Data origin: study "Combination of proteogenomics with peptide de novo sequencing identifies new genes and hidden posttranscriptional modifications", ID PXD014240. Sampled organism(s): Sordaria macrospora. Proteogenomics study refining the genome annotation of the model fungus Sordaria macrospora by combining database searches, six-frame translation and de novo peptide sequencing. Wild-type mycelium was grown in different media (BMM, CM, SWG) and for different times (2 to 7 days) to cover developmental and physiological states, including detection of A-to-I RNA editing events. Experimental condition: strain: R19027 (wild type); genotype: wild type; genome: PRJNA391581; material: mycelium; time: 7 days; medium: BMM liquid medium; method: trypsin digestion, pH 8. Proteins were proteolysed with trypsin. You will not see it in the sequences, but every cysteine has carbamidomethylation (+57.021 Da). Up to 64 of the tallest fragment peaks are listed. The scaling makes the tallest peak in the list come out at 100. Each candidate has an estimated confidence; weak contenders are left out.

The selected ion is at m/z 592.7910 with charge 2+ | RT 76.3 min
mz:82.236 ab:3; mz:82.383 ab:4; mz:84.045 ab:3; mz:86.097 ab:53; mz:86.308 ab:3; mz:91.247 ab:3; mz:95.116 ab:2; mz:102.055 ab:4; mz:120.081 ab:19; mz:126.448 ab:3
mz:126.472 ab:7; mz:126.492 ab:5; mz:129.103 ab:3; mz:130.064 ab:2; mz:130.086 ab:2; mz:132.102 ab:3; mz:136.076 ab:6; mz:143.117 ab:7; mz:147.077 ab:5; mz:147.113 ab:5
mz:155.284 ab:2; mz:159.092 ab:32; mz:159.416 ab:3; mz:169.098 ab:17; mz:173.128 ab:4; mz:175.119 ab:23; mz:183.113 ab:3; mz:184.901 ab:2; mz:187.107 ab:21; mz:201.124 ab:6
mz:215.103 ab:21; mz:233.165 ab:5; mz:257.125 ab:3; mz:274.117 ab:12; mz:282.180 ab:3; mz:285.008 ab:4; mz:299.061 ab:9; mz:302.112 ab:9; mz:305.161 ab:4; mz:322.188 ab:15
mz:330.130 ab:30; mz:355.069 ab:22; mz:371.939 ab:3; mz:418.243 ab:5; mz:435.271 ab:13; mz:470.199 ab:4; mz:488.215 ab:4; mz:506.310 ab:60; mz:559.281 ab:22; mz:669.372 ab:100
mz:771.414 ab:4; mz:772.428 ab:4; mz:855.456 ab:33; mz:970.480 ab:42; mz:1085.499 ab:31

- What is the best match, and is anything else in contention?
  VDDWYALFR (prob. 0.99)

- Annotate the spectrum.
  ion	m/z
y1 +R	175.119
y2 +F	322.188
y3 +L	435.271
y4 +A	506.310
y5 +Y	669.372
y6 +W	855.456
y7 +D	970.480
y8 +D	1085.499
b2 +VD	215.103
b3 +D	330.130
y2-NH3	305.161
y3-NH3	418.243
a2	187.107
internal DW-CO	274.117
internal DW	302.112
immonium L/I	86.097
immonium F	120.081
immonium Y	136.076
immonium W	159.092

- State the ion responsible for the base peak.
  The signal at m/z 669.372 is annotated y5: the last 5 residues (YALFR), charge 1+.